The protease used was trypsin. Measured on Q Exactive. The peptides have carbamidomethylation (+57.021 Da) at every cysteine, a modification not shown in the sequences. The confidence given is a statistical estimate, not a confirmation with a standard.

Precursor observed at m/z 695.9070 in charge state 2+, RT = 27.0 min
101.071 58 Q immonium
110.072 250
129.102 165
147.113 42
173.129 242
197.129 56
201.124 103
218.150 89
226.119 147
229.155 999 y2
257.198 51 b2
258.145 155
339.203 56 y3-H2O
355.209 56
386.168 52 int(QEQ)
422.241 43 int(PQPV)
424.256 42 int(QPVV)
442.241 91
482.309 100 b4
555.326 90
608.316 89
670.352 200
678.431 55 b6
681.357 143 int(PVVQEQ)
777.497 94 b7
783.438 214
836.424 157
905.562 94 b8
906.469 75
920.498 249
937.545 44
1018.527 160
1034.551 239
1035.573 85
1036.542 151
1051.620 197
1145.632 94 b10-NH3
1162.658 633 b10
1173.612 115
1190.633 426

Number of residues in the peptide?
The peptide is 12 residues long.

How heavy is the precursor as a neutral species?
It is 1389.799 Da, since (m/z − 1.00728) × 2 gives that value.

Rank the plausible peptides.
{"KKPQPVVQEQPI": 0.99}

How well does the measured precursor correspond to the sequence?
The calculated m/z is 695.9063, so the error is +1.0 ppm.